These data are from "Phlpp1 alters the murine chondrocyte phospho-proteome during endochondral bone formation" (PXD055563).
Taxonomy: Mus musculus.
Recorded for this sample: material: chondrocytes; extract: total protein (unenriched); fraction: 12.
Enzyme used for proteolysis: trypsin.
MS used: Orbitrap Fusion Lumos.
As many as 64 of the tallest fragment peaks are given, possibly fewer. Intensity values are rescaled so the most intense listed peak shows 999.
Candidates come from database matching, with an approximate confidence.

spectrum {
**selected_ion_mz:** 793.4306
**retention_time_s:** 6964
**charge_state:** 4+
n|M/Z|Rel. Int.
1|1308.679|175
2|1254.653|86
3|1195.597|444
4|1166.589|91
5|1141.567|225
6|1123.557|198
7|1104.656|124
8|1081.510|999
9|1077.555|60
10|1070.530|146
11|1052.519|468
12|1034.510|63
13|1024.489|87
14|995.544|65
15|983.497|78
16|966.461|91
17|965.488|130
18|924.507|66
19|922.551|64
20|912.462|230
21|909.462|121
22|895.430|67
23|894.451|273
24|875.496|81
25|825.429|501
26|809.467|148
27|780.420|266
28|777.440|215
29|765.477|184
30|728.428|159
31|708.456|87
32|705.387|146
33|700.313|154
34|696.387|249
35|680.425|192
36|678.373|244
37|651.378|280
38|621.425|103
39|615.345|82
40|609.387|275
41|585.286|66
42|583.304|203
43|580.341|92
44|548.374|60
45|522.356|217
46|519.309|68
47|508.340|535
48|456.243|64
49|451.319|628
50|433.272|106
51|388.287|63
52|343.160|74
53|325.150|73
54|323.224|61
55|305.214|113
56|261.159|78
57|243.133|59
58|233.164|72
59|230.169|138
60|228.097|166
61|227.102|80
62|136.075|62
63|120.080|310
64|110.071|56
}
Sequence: (+304.21)-YDLESASAILPSSALEDPELGSLGK(+304.21), 0.99
Modifications: a TMTpro tag on the N-terminus and a TMTpro tag on K25; Mass error: +1.3 ppm; Intensity explained: 47%; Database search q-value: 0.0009; Measured neutral mass: 3169.693 Da
Peak annotations: 136.08 [imm Y]; 227.10 [PE internal]; 243.13 [LE internal]; 305.21 [tag ion]; 343.16 [PSSA internal]; 451.32 [y1]; 456.24 [PSSAL internal]; 508.34 [y2]; 583.30 [b2]; 585.29 [PSSALE internal]; 621.43 [y3]; 678.37 [b3-18]; 696.39 [b3]; 708.46 [y4]; 765.48 [y5]; 825.43 [b4]; 894.45 [b5-18]; 912.46 [b5]; 965.49 [b6-18]; 983.50 [b6]; 1052.52 [b7-18]; 1070.53 [b7]; 1104.66 [y8]; 1123.56 [b8-18]; 1141.57 [b8]; 1254.65 [b9]